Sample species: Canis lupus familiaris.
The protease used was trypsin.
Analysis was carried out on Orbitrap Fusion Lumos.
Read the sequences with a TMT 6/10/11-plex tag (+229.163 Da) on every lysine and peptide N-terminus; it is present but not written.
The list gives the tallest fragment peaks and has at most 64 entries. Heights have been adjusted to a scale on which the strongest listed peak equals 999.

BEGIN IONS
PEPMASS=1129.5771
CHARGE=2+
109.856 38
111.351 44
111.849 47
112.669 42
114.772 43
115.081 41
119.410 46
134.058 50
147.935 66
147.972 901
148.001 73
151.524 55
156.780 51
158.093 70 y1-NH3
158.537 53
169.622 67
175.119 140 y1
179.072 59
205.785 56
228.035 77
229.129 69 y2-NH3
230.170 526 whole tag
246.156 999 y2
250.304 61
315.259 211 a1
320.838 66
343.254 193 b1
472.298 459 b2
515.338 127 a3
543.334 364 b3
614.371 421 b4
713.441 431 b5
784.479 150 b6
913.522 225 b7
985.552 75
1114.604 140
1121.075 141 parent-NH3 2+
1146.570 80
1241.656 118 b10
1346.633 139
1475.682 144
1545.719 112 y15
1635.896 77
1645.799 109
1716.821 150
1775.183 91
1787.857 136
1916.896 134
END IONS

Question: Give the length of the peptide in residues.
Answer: Peptide length = 20 residues.

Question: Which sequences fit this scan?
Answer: LEAAVAEAEQQGEAALSDAR
Assignment confidence: 99%
Other contenders: none in contention

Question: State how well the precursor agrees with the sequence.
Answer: Theoretical m/z 1129.5767; mass error +0.3 ppm.

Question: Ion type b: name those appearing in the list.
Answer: b1, b2, b3, b4, b5, b6, b7 and b10.